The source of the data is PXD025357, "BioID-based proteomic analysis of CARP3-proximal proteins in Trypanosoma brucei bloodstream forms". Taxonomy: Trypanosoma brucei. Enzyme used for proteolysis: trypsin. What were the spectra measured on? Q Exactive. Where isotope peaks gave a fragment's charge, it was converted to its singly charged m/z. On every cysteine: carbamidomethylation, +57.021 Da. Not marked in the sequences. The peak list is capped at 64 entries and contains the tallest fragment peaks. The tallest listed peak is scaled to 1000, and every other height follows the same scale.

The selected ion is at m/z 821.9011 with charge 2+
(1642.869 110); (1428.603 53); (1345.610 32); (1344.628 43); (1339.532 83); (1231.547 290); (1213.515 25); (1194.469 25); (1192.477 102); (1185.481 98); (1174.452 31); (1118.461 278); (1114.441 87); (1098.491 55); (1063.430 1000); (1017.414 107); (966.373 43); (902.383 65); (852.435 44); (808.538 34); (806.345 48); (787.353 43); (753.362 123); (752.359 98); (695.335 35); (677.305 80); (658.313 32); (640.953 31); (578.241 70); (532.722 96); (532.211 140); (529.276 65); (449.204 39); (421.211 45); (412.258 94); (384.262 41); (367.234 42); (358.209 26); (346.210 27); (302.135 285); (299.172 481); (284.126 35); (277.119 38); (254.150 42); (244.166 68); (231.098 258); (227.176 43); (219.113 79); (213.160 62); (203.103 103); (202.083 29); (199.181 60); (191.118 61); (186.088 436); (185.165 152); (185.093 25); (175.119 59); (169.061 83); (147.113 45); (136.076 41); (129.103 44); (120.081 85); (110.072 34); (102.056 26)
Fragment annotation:
* 147.113 = y1
* 244.166 = y2
* 358.209 = y3
* 529.276 = y5
* 658.313 = y6
* 787.353 = y7
* 902.383 = y8
* 1017.414 = y9
* 1118.461 = y10
* 1231.547 = y11
* 1344.628 = y12
* 186.088 = b2
* 299.172 = b3
* 412.258 = b4
* 129.103 = y1-H2O
* 169.061 = b2-NH3
* 384.262 = a4
* 102.056 = imm. E
Peptide call: GQLILTDDEEGNNPK
Confidence in the match: high
Could also be: none found
Mods: none
Elemental formula: C68H111N19O28
Intensity explained: 35%